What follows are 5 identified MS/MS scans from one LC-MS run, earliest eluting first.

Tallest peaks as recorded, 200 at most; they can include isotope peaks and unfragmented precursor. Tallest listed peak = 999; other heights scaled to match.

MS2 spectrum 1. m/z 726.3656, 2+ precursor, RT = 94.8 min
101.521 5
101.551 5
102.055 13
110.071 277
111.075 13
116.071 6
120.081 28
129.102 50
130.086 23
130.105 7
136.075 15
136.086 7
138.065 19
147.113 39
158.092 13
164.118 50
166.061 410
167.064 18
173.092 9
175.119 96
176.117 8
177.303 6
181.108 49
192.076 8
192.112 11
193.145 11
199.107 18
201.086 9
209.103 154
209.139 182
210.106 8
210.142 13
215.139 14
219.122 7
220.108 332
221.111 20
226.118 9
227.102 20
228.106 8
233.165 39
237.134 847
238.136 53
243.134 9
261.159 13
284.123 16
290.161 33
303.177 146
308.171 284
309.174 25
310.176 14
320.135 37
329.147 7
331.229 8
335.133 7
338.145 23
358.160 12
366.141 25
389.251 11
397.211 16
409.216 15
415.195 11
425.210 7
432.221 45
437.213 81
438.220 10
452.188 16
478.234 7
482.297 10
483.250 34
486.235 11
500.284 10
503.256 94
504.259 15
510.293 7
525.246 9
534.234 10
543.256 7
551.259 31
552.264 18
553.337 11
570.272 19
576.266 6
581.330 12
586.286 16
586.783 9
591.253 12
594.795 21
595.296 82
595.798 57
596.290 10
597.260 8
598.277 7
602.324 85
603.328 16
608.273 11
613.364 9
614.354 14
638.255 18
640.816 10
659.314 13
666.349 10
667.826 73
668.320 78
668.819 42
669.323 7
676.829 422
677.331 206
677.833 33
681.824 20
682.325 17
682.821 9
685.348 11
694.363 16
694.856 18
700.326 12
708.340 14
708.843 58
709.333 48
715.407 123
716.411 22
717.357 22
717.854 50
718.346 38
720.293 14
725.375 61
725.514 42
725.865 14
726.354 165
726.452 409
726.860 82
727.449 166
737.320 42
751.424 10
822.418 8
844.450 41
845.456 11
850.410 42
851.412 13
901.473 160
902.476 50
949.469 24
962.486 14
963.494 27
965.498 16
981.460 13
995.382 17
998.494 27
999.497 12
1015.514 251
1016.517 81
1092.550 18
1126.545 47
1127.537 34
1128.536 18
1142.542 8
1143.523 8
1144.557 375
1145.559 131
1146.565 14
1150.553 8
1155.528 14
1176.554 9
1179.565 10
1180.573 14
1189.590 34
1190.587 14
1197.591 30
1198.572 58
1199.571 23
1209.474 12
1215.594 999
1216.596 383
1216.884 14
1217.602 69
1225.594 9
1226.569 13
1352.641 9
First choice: VHAENGELVAEGAR
Probability correct: 0.99
Modified residues: none; Elemental formula: C60H98N20O22; Monoisotopic mass: 1450.7165 Da; Protein's organism: Danio rerio; Precursor neutral mass: 1450.717 Da
Peak labels: imm E 102.055, imm H 110.071, imm H iso1 111.075, y1-NH3 158.092, int(AE-CO) 173.092, y1 175.119, int(HA-CO) 181.108, int(AE) 201.086, int(HA) 209.103, a2 209.139, int(HA) iso1 210.106, a2 iso1 210.142, int(EL-CO) 215.139, b2-H2O 219.122, b2 237.134, b2 iso1 238.136, int(EL) 243.134, b3-H2O 290.161, y3 303.177, b3 308.171, b3 iso1 309.174, int(HAE-H2O) 320.135, int(AEGA) 329.147, int(HAE) 338.145, a4 409.216, y4-NH3 415.195, y4 432.221, b4 437.213, b4 iso1 438.220, int(HAEN) 452.188, y5-NH3 486.235, y5 503.256, y5 iso1 504.259, b5-NH3 534.234, b5 551.259, b5 iso1 552.264, b6-NH3 591.253, y6 602.324, y6 iso1 603.328, b6 608.273, y13-H2O++ 667.826, y13-NH3++ 668.320, y13-NH3++ iso1 668.819, y13-NH3++ iso2 669.323, y13++ 676.829, y13++ iso1 677.331, y13++ iso2 677.833, y7 715.407, y7 iso1 716.411, prec-H2O++ 717.357, prec-NH3++ 717.854, b7-NH3 720.293, b7 737.320, y8 844.450, y8 iso1 845.456, b8 850.410, b8 iso1 851.412, y9 901.473, y9 iso1 902.476, b9 949.469, y10-NH3 998.494, y10-NH3 iso1 999.497, y10 1015.514, y10 iso1 1016.517, y11-H2O 1126.545, y11 1144.557, y11 iso1 1145.559, y11 iso2 1146.565, y12-H2O 1197.591, y12-NH3 1198.572, y12-NH3 iso1 1199.571, y12 1215.594, y12 iso1 1216.596, y12 iso2 1217.602, y13 1352.641

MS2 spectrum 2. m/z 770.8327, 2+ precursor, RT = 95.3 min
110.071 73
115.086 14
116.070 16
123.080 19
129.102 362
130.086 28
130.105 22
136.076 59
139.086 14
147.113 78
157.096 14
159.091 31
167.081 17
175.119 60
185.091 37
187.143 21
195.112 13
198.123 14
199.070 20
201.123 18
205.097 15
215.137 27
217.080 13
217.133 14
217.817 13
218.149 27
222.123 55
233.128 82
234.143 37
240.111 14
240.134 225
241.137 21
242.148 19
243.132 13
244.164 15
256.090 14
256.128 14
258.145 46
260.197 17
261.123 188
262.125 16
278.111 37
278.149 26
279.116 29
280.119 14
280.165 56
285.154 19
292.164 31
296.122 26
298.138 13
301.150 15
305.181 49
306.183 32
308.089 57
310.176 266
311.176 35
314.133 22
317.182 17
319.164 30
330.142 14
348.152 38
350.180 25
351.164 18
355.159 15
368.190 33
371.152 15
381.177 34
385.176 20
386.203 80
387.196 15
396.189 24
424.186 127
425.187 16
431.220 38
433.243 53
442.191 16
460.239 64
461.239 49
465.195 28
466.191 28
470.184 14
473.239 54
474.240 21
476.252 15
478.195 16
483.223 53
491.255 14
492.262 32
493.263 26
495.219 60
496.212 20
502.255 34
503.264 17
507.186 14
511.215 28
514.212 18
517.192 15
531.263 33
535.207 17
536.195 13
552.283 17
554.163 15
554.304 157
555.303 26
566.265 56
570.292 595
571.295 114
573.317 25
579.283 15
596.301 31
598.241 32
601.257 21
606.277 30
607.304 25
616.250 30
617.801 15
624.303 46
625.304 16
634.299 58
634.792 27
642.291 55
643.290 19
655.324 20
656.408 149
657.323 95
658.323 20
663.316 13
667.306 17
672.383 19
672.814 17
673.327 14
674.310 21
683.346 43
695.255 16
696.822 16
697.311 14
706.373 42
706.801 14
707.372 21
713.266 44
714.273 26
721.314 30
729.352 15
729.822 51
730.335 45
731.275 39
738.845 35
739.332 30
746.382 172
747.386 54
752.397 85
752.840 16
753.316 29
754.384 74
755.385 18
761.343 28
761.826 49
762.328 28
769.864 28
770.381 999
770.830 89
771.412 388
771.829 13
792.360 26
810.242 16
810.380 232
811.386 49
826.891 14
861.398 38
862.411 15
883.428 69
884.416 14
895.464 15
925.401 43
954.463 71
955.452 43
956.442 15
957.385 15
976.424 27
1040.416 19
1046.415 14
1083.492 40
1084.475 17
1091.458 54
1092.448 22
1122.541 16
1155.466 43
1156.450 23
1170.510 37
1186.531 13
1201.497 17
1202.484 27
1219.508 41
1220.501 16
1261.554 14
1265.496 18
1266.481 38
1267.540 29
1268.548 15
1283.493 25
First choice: EKQDDDPFANM(ox)SK
Probability correct: 0.99
Modified residues: oxidation on M11; Elemental formula: C63H97N17O26S; Monoisotopic mass: 1539.6511 Da; Protein's organism: Danio rerio; Precursor neutral mass: 1539.651 Da
Peak labels: y1-H2O 129.102, y1-NH3 130.086, y1-H2O iso1 130.105, y1 147.113, y2 234.143, b2-H2O 240.134, b2-H2O iso1 241.137, b2 258.145, y3-CH4SO 317.182, b3-H2O 368.190, y3 381.177, b3 386.203, y4-CH4SO 431.220, y4-NH3 478.195, b4-H2O 483.223, y4 495.219, y5 566.265, b5-H2O 598.241, b5 616.250, y12-H2O++ 697.311, b6-H2O 713.266, b6-H2O iso1 714.273, b6 731.275, y7-CH4SO 746.382, y7-CH4SO iso1 747.386, prec-H2O++ 761.826, prec-H2O++ iso1 762.328, prec++ 770.830, y7-H2O 792.360, y7 810.380, y7 iso1 811.386, y8 925.401, b8-H2O 957.385, y9 1040.416, y10-CH4SO 1091.458, y10 1155.466, y11-H2O 1265.496, y11-NH3 1266.481, y11 1283.493
Probably co-isolated: GSEPSEAEAEPGGPAR, charge 2, m/z 770.85; its peaks: y1 175.119, b4 371.152, y6 554.304, y7 683.346, y8 754.384, y9 883.428, y10 954.463

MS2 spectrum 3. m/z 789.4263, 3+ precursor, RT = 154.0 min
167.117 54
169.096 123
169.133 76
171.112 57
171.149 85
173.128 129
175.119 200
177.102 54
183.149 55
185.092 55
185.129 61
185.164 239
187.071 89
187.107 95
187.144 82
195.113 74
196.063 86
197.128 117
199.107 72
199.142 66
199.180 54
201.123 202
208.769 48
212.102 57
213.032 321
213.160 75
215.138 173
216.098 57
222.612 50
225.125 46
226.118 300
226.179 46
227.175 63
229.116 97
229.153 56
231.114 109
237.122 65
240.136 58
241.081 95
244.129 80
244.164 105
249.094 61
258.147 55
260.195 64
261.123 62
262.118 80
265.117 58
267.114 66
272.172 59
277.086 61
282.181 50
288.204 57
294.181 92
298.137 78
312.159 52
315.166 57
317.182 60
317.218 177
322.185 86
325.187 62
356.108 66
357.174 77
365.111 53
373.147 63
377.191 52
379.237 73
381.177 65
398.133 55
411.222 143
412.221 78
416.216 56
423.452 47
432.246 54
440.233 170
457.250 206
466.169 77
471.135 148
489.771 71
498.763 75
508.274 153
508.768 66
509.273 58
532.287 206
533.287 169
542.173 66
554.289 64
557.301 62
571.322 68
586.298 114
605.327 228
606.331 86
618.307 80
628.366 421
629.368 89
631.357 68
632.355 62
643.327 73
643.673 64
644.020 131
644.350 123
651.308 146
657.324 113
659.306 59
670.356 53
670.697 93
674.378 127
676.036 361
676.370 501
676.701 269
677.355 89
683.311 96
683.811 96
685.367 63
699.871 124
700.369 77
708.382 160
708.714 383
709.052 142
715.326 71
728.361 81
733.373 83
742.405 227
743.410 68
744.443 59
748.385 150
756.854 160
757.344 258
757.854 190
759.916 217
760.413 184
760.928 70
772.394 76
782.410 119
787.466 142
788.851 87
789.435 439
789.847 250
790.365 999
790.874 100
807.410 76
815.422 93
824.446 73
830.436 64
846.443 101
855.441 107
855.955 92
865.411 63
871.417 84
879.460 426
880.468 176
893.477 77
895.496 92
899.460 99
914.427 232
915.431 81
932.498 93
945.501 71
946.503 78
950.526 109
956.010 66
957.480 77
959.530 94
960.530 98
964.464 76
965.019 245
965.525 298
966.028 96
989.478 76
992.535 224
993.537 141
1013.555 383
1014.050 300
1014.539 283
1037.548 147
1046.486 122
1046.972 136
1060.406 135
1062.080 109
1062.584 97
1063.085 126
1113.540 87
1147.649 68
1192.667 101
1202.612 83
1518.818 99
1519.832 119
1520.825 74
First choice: GSVPPPALEPQTTVIHNPVDGIK
Probability correct: 0.99
Modified residues: none; Elemental formula: C106H172N28O33; Monoisotopic mass: 2365.2642 Da; Protein's organism: Danio rerio; Precursor neutral mass: 2365.257 Da
Peak labels: b3-H2O 226.118, b3 244.129, y2 260.195, int(PAL) 282.181, int(VPP) 294.181, y3 317.218, int(PALE) 411.222, y4 432.246, y8++ 440.233, int(PPALE) 508.274, int(PPALE) iso1 509.273, int(PPPALE) 605.327, int(PPPALE) iso1 606.331, y6 628.366, y6 iso1 629.368, y20+++ 708.382, y20+++ iso1 708.714, y20+++ iso2 709.052, y7 742.405, y7 iso1 743.410, y14++ 759.916, y14++ iso1 760.413, y15-H2O++ 815.422, y15++ 824.446, b9-H2O 830.436, y8 879.460, y8 iso1 880.468, b10 945.501, b10 iso1 946.503, y18-H2O++ 956.010, y18++ 965.019, y18++ iso1 965.525, y18++ iso2 966.028, y9 992.535, y9 iso1 993.537, y19++ 1013.555, y19++ iso1 1014.050, y20++ 1062.080, y20++ iso1 1062.584, y20++ iso2 1063.085, y11 1192.667, y14 1518.818, y14 iso1 1519.832, y14 iso2 1520.825

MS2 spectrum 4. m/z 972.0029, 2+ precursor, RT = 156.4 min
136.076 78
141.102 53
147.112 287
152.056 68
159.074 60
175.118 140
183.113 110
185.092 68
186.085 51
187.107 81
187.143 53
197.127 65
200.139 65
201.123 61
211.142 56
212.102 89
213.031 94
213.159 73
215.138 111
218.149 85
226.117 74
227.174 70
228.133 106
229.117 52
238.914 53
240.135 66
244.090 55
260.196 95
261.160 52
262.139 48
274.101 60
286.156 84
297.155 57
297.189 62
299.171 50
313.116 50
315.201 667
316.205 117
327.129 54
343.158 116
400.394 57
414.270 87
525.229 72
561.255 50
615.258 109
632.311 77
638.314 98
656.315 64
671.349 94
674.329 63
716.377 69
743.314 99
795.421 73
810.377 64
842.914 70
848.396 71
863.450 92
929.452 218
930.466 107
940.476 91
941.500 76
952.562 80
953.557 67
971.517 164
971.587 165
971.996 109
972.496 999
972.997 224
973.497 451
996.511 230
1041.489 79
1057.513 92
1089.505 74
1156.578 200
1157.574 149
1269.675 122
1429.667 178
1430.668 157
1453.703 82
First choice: ATSTAELLVQGEEEAVPAK
Probability correct: 0.99
Modified residues: none; Elemental formula: C83H139N21O32; Monoisotopic mass: 1941.9895 Da; Protein's organism: Danio rerio; Precursor neutral mass: 1941.991 Da
Peak labels: y1 147.112, y2-H2O 200.139, y2-NH3 201.123, y2 218.149, y3-H2O 297.189, y3 315.201, y3 iso1 316.205, b4-H2O 343.158, y4 414.270, b6 561.255, b7-H2O 656.315, b7 674.329, y9 929.452, prec++ 971.996, y10 1057.513, y11 1156.578, y11 iso1 1157.574, y12 1269.675

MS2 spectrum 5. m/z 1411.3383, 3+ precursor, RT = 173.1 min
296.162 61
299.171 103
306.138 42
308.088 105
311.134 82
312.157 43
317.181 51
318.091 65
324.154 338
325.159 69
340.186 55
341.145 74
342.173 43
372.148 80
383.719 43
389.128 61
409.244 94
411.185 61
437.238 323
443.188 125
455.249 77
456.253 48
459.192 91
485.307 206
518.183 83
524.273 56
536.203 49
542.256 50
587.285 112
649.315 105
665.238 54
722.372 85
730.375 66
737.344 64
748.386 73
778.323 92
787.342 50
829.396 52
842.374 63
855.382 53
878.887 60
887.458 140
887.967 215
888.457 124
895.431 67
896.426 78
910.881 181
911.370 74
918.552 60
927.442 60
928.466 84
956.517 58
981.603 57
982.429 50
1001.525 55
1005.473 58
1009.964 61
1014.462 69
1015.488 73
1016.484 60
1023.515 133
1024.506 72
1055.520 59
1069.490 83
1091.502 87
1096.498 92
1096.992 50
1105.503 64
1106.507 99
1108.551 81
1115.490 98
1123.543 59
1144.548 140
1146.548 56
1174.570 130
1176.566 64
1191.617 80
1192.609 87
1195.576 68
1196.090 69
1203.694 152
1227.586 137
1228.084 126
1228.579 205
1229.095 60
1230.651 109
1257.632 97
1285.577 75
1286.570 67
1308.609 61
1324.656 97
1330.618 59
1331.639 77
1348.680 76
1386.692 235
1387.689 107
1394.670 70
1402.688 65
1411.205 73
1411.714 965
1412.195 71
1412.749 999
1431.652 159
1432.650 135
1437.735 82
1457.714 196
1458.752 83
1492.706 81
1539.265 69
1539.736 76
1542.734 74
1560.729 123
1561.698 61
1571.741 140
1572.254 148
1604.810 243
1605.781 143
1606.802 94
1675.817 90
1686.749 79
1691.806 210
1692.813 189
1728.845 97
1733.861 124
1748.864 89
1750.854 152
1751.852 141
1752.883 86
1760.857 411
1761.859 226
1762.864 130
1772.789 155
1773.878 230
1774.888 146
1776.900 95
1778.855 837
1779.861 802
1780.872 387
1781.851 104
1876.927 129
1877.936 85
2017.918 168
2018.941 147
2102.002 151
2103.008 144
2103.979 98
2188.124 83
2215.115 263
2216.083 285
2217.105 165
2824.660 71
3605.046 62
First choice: ISDDAFEPLRIEAFSSPPELPDVM(ox)KPQDSGSTANEQAVQ
Probability correct: 0.90
Modified residues: oxidation on M24; Elemental formula: C182H283N47O67S; Monoisotopic mass: 4230.9903 Da; Protein's organism: Danio rerio; Precursor neutral mass: 4230.993 Da
Peak labels: y3-H2O 299.171, int(PDV) 312.157, y3 317.181, int(SDD) 318.091, int(PPE) 324.154, int(PPE) iso1 325.159, int(EPL) 340.186, int(PQD) 341.145, int(NEQ) 372.148, int(SDDA) 389.128, int(SPPE) 411.185, int(PPEL) 437.238, int(ANEQ) 443.188, int(PDVM(ox)) 459.192, int(PDVM(ox)K) 587.285, int(PPELPD) 649.315, b7 778.323, y11 1091.502, b10 1144.548, y23-CH4SO++ 1195.576, y23++ 1227.586, y23++ iso1 1228.084, y23++ iso2 1228.579, b11 1257.632, b12 1386.692, b12 iso1 1387.689, y14 1431.652, y14 iso1 1432.650, b13 1457.714, b14 1604.810, b29-H2O++ 1605.781, b15 1691.806, b15 iso1 1692.813, b32-NH3++ 1728.845, a16 1750.854, a16 iso1 1751.852, b16-H2O 1760.857, b16-H2O iso1 1761.859, b16-H2O iso2 1762.864, b16 1778.855, b16 iso1 1779.861, b16 iso2 1780.872, y19 2017.918, b19 2102.002, b19 iso1 2103.008, b20 2215.115

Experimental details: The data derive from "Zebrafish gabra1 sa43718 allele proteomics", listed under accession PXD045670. The biological source of the sample is Danio rerio. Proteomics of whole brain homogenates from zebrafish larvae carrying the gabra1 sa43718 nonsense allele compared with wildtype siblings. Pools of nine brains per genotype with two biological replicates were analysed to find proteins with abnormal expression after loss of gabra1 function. Sample conditions: material: whole brain homogenate. Digested with trypsin. Run on Q Exactive.